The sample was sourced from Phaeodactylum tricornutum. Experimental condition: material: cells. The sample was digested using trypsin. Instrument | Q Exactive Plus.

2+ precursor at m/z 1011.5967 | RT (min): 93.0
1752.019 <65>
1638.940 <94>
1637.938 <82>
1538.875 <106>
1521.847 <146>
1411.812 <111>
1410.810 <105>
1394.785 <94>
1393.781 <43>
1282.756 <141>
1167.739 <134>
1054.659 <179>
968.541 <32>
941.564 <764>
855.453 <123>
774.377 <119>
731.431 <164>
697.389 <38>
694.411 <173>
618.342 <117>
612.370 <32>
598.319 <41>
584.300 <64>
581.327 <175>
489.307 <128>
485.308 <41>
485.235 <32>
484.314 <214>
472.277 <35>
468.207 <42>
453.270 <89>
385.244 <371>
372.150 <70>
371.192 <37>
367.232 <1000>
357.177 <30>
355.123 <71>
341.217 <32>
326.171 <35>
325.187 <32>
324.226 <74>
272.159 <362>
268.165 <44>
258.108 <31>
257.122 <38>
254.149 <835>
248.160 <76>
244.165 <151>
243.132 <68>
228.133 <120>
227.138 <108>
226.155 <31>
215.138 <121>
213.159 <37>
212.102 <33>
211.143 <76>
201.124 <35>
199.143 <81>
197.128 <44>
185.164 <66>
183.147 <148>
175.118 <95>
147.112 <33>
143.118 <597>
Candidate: [+57.0215]-ITLVQQDLLPILEQITK
Probability correct: 75%
Runners-up: -
Precursor neutral mass: 2021.179 Da
Ions assigned: a1 at 143.118, y1 at 147.112, internal-LP-CO at 183.147, internal-LV-CO at 185.164, internal-TL-H2O at 197.128, internal-LP at 211.143, internal-LV at 213.159, internal-TL at 215.138, internal-VQ at 228.133, internal-LE at 243.132, a2 at 244.165, y2 at 248.160, b2-H2O at 254.149, internal-QQ at 257.122, internal-EQ at 258.108, b2 at 272.159, internal-LLP at 324.226, internal-LVQ at 341.217, internal-QDL at 357.177, b3-H2O at 367.232, internal-LEQ at 371.192, internal-QQD at 372.150, b3 at 385.244, internal-PILE at 453.270, y4-NH3 at 472.277, b4 at 484.314, internal-QQDL at 485.235, y4 at 489.307, internal-PILEQ at 581.327, b5 at 612.370, y5 at 618.342, internal-PILEQI at 694.411, y12-NH3^2+ at 697.389, y6 at 731.431, b7 at 855.453, y8 at 941.564, b8 at 968.541, y9 at 1054.659, y10 at 1167.739, y11 at 1282.756, y12-NH3 at 1393.781, y12 at 1410.810, y12 13C at 1411.812, y13-NH3 at 1521.847, y13 at 1538.875, y14 at 1637.938, y14 13C at 1638.940